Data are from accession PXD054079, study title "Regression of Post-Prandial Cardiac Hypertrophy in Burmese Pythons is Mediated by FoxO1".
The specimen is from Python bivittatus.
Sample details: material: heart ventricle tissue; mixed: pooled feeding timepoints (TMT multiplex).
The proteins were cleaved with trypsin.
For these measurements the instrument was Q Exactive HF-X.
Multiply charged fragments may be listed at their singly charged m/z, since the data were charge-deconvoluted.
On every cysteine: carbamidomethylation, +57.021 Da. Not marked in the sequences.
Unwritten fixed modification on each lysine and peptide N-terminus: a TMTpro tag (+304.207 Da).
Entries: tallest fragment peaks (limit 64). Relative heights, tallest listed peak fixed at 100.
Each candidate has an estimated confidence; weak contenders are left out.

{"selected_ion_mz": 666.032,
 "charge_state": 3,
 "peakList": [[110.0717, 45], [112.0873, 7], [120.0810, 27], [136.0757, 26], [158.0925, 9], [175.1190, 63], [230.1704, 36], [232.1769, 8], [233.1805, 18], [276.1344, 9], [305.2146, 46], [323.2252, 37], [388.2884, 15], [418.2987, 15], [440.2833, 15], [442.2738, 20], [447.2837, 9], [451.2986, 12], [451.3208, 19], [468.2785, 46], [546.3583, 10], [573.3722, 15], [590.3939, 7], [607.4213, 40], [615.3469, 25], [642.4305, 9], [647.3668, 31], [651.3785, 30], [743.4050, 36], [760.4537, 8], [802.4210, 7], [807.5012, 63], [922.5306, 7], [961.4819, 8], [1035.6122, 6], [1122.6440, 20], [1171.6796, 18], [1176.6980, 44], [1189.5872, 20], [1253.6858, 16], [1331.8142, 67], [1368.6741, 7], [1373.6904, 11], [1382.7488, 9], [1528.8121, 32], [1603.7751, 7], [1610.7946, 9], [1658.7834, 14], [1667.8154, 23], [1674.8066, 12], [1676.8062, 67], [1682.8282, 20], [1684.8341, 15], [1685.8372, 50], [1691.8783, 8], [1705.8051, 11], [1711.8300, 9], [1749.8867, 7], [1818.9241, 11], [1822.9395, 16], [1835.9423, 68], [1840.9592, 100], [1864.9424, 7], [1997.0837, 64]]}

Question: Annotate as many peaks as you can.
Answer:
175.12,y1 +R
607.42,y2 +K
807.50,y4 +AE
922.53,y5 +D
1035.61,y6 +L
1122.64,y7 +S
1253.69,y8 +M
1528.81,y10 +FQ
468.28,b1 +Y
615.35,b2 +F
743.41,b3 +Q
961.48,b5 +MS
1189.59,b7 +LD
158.09,y1-NH3
590.39,y2-NH3
440.28,a1
112.09,Imm-R-NH3
120.08,Imm-F
136.08,Imm-Y
305.21,cleaved tag

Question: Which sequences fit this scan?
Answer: YFQMSLDAEKR - 0.99

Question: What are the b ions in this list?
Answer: b1, b2, b3, b5 and b7.